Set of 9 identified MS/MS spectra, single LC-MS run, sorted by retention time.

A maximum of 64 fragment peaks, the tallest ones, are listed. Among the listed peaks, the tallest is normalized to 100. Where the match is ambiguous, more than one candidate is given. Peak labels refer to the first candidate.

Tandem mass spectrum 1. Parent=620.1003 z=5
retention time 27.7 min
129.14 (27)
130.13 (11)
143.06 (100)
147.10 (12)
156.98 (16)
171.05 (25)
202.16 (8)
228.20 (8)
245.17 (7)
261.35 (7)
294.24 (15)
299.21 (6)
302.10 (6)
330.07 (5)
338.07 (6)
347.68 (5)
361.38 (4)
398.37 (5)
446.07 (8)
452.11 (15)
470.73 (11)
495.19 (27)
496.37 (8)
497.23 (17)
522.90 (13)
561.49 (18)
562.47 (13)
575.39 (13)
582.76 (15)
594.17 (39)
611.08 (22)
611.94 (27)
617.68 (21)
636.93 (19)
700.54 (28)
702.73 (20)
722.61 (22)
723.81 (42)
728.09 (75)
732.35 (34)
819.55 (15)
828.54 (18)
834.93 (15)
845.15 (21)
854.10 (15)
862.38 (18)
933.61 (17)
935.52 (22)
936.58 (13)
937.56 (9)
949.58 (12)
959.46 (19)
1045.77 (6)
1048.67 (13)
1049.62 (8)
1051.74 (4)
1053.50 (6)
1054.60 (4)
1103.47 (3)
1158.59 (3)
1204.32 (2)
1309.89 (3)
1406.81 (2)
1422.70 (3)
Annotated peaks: 147.10 (y1), 294.24 (y2), 495.19 (y4), 594.17 (y5), 935.52 (y8), 1048.67 (y9), 636.93 (y11++), 845.15 (y15++), 1051.74 (y19++), 933.61 (y25+++), 171.05 (b2), 299.21 (b3), 129.14 (y1-H2O), 862.38 (b8-H2O), 143.06 (a2), 496.37 (y4 isotope), 936.58 (y8 isotope), 1049.62 (y9 isotope)
Assignment: AVQNSSRHDGKEVDEGDSHLNVQVSNFK
P(correct): 90%
Mass error: -0.2 ppm | Explained intensity: 38% | Measured neutral mass: 3095.465 Da

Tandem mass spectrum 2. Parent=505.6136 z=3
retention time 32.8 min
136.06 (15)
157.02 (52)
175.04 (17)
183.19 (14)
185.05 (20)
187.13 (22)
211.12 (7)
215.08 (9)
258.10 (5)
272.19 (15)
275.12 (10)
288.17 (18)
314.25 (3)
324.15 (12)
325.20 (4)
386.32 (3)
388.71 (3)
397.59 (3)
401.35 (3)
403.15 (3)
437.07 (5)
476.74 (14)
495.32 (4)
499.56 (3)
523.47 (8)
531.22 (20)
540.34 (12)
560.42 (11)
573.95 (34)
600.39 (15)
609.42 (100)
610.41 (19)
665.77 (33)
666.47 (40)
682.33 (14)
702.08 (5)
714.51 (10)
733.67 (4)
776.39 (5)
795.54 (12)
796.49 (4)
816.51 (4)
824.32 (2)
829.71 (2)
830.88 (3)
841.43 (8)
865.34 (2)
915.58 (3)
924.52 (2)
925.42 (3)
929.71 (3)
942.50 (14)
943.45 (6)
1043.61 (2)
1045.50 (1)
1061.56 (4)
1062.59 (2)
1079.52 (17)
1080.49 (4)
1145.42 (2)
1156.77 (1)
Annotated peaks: 175.04 (y1), 560.42 (y5), 776.39 (y7), 388.71 (y7++), 1045.50 (y9), 523.47 (y9++), 573.95 (y10++), 609.42 (y11++), 665.77 (y12++), 714.51 (y13++), 476.74 (y13+++), 185.05 (b2), 272.19 (y2-NH3), 600.39 (y11-H2O++), 157.02 (a2)
Assignment: SPIATIRTDSAINR
P(correct): 99%
Mass error: -1.5 ppm | Explained intensity: 49% | Measured neutral mass: 1513.819 Da

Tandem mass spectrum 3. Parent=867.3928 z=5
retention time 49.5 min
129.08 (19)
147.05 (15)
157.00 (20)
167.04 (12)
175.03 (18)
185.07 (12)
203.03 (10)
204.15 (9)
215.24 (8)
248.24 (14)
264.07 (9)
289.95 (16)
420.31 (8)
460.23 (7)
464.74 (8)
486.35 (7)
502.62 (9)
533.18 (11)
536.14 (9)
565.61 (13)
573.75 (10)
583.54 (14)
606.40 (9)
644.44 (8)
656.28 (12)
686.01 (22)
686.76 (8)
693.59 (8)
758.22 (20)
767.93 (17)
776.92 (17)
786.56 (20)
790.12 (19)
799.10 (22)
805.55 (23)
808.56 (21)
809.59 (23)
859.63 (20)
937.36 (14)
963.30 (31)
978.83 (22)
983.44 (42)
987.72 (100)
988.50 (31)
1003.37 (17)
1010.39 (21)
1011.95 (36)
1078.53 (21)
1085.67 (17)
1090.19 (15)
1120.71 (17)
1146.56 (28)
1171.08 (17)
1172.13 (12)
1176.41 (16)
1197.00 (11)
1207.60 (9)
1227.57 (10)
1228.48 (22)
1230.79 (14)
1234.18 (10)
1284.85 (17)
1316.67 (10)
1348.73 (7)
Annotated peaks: 147.05 (y1), 248.24 (y2), 420.31 (y4), 606.40 (y5), 808.56 (y7), 937.36 (y8), 533.18 (y9++), 776.92 (y13++), 1348.73 (y37+++), 203.03 (b2), 289.95 (b3), 1090.19 (b22++), 129.08 (y1-H2O), 185.07 (b2-H2O), 175.03 (a2)
Assignment: MASPPPSGPPSAAHTPFHQSPVEEKSEPQDFQEDSWGDTK
P(correct): 90%
Mass error: -1.5 ppm | Explained intensity: 19% | Measured neutral mass: 4331.928 Da

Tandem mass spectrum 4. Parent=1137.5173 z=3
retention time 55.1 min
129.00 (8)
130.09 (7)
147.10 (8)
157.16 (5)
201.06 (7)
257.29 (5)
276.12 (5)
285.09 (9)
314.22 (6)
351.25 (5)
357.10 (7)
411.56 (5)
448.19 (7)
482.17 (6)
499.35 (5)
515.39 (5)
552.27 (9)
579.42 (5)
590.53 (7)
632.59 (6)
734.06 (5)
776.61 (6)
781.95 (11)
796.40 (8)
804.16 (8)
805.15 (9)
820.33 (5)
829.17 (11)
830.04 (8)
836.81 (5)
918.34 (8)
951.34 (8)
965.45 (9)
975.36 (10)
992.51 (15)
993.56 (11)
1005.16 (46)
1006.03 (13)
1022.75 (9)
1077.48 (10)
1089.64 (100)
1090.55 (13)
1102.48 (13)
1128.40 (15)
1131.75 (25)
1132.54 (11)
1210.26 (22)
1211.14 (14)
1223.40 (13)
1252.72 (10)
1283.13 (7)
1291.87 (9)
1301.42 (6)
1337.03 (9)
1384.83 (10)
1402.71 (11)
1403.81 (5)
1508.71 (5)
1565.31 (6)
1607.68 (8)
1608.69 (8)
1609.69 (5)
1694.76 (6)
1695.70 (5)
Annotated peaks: 147.10 (y1), 590.53 (y7), 805.15 (y22++), 1005.16 (y27++), 1210.26 (y31++), 1291.87 (y32++), 1384.83 (y33++), 285.09 (b2), 992.51 (b7), 1089.64 (b8), 1402.71 (b11), 314.22 (y3-H2O), 796.40 (y22-H2O++), 975.36 (b7-NH3), 257.29 (a2), 829.17 (b6 or b14++), 1131.75 (p-H2O+++), 993.56 (b7 isotope), 1090.55 (b8 isotope), 1403.81 (b11 isotope)
Assignment: HFTEQWYPVTLPTGSGGSGGMGSGGGGGSGGGSGGKGK
P(correct): 90%
Mass error: -2.4 ppm | Explained intensity: 50% | Measured neutral mass: 3409.530 Da

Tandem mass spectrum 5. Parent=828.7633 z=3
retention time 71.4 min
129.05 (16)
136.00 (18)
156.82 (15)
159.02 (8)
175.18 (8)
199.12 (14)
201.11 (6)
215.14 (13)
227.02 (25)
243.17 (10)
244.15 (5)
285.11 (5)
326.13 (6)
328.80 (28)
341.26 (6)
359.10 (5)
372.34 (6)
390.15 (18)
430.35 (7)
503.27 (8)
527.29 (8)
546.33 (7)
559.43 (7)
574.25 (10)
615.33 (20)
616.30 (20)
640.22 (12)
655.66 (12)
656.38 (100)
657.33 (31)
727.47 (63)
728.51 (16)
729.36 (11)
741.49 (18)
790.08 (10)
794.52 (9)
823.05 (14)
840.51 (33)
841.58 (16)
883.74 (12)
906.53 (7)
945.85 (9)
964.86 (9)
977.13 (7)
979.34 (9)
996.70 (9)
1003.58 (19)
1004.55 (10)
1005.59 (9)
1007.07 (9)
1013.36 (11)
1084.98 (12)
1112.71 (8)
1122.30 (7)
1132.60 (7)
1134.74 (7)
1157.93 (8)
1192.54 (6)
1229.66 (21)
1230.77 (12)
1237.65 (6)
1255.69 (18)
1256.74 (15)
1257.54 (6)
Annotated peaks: 175.18 (y1), 430.35 (y4), 559.43 (y5), 656.38 (y6), 328.80 (y6++), 727.47 (y7), 840.51 (y8), 1003.58 (y9), 1132.60 (y10), 1229.66 (y11), 615.33 (y11++), 794.52 (y15++), 979.34 (y18++), 243.17 (b2), 527.29 (b5), 1255.69 (b12), 741.49 (b14++), 1112.71 (y21-H2O++), 1237.65 (b12-H2O), 215.14 (a2 or y2-NH3), 136.00 (imm(Y)), 657.33 (y6 isotope), 728.51 (y7 isotope), 841.58 (y8 isotope), 1004.55 (y9 isotope), 1230.77 (y11 isotope), 1256.74 (b12 isotope)
Assignment: LENGLIKEPCGTPEYLAPEVVGR
P(correct): 99%
Mass error: -2.0 ppm | Explained intensity: 59% | Measured neutral mass: 2483.268 Da

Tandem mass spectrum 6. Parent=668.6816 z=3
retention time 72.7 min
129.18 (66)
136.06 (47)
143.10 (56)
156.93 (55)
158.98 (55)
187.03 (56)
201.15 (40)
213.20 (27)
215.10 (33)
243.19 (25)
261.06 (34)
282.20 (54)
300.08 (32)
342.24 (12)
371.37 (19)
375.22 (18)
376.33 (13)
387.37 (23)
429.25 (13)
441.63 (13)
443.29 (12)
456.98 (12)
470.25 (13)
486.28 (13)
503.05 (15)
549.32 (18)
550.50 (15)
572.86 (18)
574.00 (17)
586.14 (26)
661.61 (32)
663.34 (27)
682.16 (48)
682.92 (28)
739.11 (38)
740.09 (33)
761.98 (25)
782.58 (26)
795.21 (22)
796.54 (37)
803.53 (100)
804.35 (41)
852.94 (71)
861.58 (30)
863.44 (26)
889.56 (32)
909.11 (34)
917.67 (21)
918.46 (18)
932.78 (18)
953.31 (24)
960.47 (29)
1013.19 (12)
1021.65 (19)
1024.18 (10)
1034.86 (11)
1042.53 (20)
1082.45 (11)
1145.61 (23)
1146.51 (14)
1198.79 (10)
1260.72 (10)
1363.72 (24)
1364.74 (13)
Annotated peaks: 375.22 (y3), 503.05 (y4), 661.61 (y6), 889.56 (y8), 960.47 (y9), 1145.61 (y11), 1260.72 (y12), 1363.72 (y13), 682.16 (y13++), 739.11 (y14++), 803.53 (y15++), 852.94 (y16++), 953.31 (y18++), 187.03 (b2), 300.08 (b3), 129.18 (y1-H2O), 486.28 (y4-NH3), 282.20 (b3-H2O), 549.32 (b11-H2O++), 158.98 (a2), 1146.51 (y11 isotope), 1364.74 (y13 isotope)
Assignment: VSLVELCDGQADLASKVEK
P(correct): 99%
Mass error: -0.8 ppm | Explained intensity: 44% | Measured neutral mass: 2003.023 Da

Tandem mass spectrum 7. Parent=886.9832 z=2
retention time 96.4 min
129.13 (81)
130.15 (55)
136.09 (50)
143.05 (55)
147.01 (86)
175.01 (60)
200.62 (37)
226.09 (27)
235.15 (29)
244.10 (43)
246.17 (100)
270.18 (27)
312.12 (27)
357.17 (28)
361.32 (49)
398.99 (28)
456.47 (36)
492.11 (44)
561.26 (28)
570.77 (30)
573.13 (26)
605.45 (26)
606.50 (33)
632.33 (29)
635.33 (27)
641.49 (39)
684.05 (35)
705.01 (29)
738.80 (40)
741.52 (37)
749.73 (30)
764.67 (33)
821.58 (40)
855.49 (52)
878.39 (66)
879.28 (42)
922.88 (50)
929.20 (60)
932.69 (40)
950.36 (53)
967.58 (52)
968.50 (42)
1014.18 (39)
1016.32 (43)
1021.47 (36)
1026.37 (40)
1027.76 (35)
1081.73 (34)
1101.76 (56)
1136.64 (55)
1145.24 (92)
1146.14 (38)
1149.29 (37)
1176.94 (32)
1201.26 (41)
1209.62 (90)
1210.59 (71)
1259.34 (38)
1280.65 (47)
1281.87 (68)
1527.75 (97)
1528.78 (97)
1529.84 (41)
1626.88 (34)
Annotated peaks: 147.01 (y1), 246.17 (y2), 361.32 (y3), 492.11 (y4), 1529.84 (y13), 244.10 (b3), 357.17 (b4), 741.52 (b7), 967.58 (b9), 1081.73 (b10), 1281.87 (b12), 641.49 (b12++), 1527.75 (b14), 1626.88 (b15), 226.09 (b3-H2O), 632.33 (b12-H2O++), 129.13 (a2 or y1-H2O), 878.39 (p-H2O++), 1528.78 (b14 isotope)
Assignment: GVSILRDLINEAMDVK
P(correct): 99%
Mass error: +0.9 ppm | Explained intensity: 36% | Measured neutral mass: 1771.952 Da

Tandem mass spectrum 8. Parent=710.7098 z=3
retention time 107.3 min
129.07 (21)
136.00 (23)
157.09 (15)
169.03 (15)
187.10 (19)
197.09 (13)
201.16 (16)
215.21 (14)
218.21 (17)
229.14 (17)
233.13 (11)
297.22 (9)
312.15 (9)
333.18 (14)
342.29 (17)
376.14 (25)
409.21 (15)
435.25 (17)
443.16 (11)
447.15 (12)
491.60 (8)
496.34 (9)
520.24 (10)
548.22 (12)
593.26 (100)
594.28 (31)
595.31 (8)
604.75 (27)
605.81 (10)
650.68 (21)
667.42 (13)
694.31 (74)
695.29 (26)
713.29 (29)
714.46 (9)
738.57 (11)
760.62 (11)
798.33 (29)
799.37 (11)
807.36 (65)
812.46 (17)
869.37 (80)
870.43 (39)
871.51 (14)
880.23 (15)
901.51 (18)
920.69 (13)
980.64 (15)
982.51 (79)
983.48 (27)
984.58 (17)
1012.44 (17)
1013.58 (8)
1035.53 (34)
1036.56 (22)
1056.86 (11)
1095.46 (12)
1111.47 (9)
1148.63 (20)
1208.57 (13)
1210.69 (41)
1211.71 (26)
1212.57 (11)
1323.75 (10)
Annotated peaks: 218.21 (y2), 333.18 (y3), 496.34 (y4), 593.26 (y5), 297.22 (y5++), 694.31 (y6), 807.36 (y7), 1035.53 (y9), 1148.63 (y10), 520.24 (b4), 798.33 (b6), 869.37 (b7), 435.25 (b7++), 982.51 (b8), 1095.46 (b9), 548.22 (b9++), 1210.69 (b10), 1323.75 (b11), 129.07 (y1-H2O), 760.62 (b13-H2O++), 136.00 (imm(Y)), 594.28 (y5 isotope), 695.29 (y6 isotope), 799.37 (b6 isotope), 870.43 (b7 isotope), 983.48 (b8 isotope), 1036.56 (y9 isotope), 1211.71 (b10 isotope)
Assignment: KEVYFMAIIDILTPYDAK
P(correct): 99%
Mass error: -2.0 ppm | Explained intensity: 62% | Measured neutral mass: 2129.108 Da

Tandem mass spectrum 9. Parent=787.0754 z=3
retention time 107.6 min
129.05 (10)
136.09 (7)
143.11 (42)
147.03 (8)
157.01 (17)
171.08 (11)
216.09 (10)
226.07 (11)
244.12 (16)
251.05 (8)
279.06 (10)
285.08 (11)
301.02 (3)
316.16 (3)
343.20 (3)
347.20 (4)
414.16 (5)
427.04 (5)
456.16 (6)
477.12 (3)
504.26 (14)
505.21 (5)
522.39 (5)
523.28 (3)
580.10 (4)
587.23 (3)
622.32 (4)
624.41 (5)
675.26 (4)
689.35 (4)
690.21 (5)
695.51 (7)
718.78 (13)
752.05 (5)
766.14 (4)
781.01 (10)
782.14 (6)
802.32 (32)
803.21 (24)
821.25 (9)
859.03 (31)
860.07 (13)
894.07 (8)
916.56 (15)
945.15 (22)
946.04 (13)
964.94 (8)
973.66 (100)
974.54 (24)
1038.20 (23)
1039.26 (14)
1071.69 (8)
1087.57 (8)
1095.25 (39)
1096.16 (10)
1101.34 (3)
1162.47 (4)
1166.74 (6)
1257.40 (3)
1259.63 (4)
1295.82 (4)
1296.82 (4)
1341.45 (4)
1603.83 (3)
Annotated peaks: 147.03 (y1), 347.20 (y3), 689.35 (y11++), 1603.83 (y13), 802.32 (y13++), 859.03 (y14++), 916.56 (y15++), 945.15 (y16++), 973.66 (y17++), 1038.20 (y18++), 1095.25 (y19++), 171.08 (b2), 285.08 (b3), 414.16 (b4), 129.05 (y1-H2O), 622.32 (y5-NH3), 143.11 (a2), 964.94 (y17-H2O++ or y17-NH3++), 781.01 (p-H2O+++), 136.09 (imm(Y))
Assignment: GINEGGDLPEELLRNLYESIK
P(correct): 99%
Mass error: -1.0 ppm | Explained intensity: 53% | Measured neutral mass: 2358.204 Da

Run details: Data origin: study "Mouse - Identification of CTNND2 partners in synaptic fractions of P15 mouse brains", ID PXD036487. The sample is from Mus musculus. Sample details: strain: Swiss; material: brain synaptic membrane fraction; time: postnatal day 15. Protease for the digest: trypsin. Fragmentation was carried out by HCD, with Orbitrap Fusion as the instrument. The fragment scans are low resolution (about ±0.5 m/z).